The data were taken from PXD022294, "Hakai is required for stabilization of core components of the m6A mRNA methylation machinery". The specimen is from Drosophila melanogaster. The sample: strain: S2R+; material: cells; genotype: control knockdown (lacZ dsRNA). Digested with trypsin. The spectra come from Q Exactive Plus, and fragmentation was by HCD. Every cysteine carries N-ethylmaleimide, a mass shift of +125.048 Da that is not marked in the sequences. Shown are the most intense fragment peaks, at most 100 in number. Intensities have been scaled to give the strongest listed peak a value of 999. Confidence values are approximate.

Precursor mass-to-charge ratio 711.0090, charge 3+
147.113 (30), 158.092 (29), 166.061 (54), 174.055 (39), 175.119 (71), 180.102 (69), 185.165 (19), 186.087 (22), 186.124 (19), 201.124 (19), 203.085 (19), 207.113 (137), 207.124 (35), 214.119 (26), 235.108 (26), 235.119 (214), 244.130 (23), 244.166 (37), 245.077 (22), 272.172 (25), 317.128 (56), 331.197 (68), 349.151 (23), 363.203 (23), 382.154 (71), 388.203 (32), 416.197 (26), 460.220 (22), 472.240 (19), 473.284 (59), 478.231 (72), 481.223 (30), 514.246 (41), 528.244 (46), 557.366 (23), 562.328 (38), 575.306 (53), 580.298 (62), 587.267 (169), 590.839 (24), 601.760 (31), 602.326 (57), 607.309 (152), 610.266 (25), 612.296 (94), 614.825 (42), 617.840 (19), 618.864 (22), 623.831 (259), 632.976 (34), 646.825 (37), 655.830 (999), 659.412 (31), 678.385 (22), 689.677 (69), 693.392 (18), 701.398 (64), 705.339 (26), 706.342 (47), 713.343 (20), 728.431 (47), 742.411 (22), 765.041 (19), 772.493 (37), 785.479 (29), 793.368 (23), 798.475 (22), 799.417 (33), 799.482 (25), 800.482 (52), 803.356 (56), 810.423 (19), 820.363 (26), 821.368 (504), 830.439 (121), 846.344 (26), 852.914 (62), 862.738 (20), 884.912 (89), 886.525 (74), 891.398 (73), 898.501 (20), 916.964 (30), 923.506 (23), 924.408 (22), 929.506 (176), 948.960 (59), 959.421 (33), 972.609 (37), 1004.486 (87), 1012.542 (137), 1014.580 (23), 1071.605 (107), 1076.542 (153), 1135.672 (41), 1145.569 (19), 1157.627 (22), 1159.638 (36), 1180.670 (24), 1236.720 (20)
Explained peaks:
- 175.12: y(1)
- 473.28: y(4)
- 602.33: y(5)
- 701.40: y(6)
- 830.44: y(7)
- 929.51: y(8)
- 1076.54: y(9)
- 607.31: y(10)++
- 655.83: y(11)++
- 713.34: y(12)++
- 884.91: y(15)++
- 948.96: y(16)++
- 632.98: y(16)+++
- 235.11: b(2)
- 363.20: b(3)
- 478.23: b(4)
- 706.34: b(6)
- 821.37: b(7)
- 528.24: b(9)++
- 601.76: b(10)++
- 158.09: y(1)-NH3
- 1012.54: y(9)-CH4SO
- 575.31: y(10)-CH4SO++
- 623.83: y(11)-CH4SO++
- 646.83: y(11)-H2O++
- 852.91: y(15)-CH4SO++
- 916.96: y(16)-CH4SO++
- 460.22: b(4)-H2O
- 803.36: b(7)-H2O
- 207.11: a(2)
- 793.37: a(7)
- 689.68: p-CH4SO+++
- 705.34: p-NH3+++
- 207.12: int PH-CO
- 235.12: int PH
- 244.13: int KD
- 245.08: int DE
- 382.15: int PHM[Oxidation]
- 472.24: int KDEV
- 481.22: int PHM[Oxidation]V
- 610.27: int PHM[Oxidation]VE
Best hit: SFKDEVDPHM[Oxidation]VEVEALNR (0.99)
Formula: C91H143N25O32S
Monoisotopic mass: 2130.0052 Da
Intensity explained: 65%
Protein: Short stop, isoform H (shot, A1Z9J3)
Position in protein: 7463-7480
Species: Drosophila melanogaster
Precursor neutral mass: 2130.005 Da
Stretches of unproven order: S1-F2, E5-V6, A15-N17